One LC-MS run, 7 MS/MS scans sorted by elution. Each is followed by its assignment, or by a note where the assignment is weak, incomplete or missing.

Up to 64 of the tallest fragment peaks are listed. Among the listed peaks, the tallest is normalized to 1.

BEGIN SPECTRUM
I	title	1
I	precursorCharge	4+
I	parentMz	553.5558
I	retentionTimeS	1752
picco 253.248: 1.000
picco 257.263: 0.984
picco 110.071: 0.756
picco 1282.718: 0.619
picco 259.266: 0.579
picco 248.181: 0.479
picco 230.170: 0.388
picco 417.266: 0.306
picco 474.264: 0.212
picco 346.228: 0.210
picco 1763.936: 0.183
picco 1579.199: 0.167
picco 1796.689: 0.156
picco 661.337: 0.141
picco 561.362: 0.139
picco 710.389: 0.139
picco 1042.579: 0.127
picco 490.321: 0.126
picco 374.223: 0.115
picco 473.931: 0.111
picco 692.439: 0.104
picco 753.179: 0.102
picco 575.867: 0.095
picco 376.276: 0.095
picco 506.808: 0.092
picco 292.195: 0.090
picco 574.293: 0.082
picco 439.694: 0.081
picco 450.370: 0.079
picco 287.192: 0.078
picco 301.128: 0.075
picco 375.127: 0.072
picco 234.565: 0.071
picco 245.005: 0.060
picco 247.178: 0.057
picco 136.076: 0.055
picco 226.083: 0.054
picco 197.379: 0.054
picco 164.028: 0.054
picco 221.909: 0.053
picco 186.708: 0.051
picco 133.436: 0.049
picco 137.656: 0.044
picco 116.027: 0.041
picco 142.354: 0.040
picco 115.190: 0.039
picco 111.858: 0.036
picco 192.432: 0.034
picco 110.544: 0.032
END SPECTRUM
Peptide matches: not identified

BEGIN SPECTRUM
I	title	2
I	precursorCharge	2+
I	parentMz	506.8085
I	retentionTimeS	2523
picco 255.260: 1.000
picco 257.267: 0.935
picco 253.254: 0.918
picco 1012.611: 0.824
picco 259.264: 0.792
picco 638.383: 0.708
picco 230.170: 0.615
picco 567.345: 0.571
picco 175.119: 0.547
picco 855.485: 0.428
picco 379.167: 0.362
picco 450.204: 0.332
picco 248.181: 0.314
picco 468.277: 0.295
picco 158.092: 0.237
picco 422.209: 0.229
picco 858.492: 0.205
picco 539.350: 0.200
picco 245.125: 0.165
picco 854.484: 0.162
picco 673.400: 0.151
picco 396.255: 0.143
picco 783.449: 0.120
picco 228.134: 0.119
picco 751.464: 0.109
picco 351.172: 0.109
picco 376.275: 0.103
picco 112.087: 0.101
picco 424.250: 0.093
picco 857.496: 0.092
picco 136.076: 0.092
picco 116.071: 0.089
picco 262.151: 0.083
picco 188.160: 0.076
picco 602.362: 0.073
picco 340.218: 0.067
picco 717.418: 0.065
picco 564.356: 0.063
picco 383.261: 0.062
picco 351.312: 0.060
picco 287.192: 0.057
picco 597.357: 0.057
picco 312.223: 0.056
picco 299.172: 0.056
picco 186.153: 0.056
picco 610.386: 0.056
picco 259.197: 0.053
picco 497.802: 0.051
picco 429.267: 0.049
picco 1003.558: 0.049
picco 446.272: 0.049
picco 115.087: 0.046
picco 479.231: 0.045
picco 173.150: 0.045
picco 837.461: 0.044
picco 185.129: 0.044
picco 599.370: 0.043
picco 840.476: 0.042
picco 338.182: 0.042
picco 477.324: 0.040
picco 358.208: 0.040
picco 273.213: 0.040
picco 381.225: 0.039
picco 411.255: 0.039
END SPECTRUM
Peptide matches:
1. (+229.16)-GHTILSR (prob. 70%)
What each peak is:
112.087  imm. R-NH3
158.092  y1-NH3
175.119  y1
230.170  tag ion
245.125  y2-NH3
259.197  a1
262.151  y2
287.192  b1
358.208  y3-NH3
396.255  a2
424.250  b2
497.802  p-H2O^2
610.386  a4
638.383  b4
751.464  b5
1012.611  p

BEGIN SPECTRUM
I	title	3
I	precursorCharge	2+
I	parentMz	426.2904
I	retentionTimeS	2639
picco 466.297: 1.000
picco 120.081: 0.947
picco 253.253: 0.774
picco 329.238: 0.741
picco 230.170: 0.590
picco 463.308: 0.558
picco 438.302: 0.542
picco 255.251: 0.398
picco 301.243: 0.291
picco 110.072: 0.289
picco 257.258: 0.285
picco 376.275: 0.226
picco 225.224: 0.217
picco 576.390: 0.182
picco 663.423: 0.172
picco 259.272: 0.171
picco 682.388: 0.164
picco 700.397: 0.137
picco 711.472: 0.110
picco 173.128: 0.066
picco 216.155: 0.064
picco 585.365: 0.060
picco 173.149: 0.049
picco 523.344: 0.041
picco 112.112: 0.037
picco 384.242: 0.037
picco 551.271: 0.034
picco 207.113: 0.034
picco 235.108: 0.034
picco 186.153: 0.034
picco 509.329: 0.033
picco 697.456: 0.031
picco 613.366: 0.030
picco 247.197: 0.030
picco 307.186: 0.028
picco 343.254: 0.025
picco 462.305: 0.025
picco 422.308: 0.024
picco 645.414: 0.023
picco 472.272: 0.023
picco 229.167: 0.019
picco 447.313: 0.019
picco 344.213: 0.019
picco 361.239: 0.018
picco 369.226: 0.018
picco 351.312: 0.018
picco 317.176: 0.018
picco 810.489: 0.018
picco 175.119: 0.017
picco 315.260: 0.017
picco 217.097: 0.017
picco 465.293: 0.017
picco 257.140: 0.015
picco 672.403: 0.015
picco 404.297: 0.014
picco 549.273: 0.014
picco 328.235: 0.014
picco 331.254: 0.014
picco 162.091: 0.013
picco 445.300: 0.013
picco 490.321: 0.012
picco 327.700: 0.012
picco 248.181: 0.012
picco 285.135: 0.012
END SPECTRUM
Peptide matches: not identified

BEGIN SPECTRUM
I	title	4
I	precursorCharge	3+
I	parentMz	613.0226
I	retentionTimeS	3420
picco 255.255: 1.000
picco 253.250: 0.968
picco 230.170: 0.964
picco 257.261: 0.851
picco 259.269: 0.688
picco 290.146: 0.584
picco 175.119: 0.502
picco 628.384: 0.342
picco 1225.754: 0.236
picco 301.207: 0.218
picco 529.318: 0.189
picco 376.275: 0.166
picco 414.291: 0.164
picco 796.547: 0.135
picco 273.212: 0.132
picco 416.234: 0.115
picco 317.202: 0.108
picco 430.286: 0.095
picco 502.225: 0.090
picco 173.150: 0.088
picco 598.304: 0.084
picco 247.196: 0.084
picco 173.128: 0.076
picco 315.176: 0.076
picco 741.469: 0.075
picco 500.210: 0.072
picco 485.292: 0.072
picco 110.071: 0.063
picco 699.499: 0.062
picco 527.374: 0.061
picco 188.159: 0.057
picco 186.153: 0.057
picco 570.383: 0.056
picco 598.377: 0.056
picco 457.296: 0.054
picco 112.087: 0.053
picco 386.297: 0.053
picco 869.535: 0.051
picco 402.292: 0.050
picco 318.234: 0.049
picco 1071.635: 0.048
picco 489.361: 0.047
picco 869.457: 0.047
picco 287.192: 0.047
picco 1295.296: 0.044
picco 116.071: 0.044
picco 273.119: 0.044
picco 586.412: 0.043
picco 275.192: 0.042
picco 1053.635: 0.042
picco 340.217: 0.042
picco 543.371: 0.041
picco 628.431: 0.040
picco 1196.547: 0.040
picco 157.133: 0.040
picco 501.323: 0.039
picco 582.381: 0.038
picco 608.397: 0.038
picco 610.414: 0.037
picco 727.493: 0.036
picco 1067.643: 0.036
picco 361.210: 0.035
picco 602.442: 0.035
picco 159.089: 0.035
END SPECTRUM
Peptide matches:
1. (+229.16)-ADIVIQVATVSGAHAR (prob. 85%)
What each peak is:
110.071  imm. H
112.087  imm. R-NH3
175.119  y1
230.170  tag ion
273.212  a1
301.207  b1
416.234  b2
501.323  a3
529.318  b3
598.304  y6
628.384  b4
741.469  b5
869.457  y9
869.535  b6

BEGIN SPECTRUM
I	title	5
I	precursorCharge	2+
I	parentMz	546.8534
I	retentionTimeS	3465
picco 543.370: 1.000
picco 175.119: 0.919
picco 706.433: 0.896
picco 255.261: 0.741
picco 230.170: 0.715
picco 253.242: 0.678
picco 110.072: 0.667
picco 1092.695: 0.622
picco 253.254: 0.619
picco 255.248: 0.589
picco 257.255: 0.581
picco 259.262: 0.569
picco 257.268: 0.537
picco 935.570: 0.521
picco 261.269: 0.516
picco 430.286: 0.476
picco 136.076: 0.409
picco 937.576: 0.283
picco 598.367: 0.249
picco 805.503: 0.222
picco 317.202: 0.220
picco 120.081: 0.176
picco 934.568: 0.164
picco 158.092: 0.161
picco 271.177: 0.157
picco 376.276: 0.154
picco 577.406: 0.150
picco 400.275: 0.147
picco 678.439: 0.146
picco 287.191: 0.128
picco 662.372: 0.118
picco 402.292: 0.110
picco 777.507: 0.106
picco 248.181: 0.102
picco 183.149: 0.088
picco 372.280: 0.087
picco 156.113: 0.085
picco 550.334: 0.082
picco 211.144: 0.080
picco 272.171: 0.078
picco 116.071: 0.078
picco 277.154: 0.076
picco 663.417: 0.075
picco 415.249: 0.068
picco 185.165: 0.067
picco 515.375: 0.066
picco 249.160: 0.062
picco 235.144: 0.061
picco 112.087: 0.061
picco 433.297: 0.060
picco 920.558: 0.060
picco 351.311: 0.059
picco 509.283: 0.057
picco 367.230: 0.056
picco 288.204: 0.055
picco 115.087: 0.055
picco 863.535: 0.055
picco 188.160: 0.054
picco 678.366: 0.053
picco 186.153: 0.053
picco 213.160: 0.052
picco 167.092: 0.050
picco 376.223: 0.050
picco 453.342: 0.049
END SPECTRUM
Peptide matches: not identified

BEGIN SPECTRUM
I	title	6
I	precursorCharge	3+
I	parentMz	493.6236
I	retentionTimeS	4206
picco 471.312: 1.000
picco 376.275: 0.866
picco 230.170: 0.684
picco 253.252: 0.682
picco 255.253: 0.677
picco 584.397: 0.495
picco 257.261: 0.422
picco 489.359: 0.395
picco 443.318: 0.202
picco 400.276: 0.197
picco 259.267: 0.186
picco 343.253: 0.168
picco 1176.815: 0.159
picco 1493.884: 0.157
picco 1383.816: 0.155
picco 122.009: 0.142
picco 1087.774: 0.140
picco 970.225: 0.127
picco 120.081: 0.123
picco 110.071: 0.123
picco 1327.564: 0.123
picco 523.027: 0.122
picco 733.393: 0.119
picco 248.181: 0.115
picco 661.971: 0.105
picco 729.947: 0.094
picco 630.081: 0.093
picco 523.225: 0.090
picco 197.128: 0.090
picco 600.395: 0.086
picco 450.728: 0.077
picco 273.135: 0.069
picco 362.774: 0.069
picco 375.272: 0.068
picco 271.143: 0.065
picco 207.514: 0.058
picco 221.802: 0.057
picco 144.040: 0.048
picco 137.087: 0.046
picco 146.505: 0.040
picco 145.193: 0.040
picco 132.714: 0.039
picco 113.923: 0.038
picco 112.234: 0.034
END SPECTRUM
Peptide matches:
1. [+229.1629]-LGALC[+45.9877]EQIK[+229.1629] (prob. 90%)
What each peak is:
230.170  tag ion
343.253  b1
376.275  y1
400.276  b2
443.318  a3
471.312  b3
489.359  y2
584.397  b4
600.395  y3-NH3
733.393  b5

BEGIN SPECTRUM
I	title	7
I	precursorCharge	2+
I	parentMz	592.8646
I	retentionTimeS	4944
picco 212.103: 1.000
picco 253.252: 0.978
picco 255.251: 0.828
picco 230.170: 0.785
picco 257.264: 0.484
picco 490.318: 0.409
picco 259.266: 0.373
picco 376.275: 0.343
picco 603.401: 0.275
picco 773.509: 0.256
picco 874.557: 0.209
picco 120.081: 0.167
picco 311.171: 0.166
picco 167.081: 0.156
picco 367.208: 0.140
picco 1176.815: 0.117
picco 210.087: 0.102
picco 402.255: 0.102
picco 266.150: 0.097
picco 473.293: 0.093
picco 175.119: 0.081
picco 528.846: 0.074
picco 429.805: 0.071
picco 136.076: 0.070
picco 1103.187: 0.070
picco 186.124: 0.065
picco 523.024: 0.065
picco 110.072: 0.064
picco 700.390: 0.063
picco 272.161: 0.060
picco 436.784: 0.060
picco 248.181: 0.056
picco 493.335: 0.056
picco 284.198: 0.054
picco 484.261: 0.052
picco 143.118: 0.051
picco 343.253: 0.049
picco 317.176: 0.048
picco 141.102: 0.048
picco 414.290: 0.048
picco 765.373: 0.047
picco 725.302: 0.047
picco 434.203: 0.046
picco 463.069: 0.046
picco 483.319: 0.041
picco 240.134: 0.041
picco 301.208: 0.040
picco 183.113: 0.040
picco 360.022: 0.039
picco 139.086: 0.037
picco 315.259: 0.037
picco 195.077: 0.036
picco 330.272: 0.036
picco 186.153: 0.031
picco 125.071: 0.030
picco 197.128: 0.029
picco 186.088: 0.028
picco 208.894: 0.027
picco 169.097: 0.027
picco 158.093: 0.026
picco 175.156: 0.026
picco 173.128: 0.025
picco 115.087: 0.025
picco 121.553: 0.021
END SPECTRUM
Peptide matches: no peptide assigned

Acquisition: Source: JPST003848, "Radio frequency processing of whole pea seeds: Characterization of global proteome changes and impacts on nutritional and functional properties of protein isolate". Biological source: Lathyrus oleraceus subsp. oleraceus. Recorded for this sample: material: seed protein isolate. Digested with trypsin. The mass spectrometer used for acquisition was Q Exactive.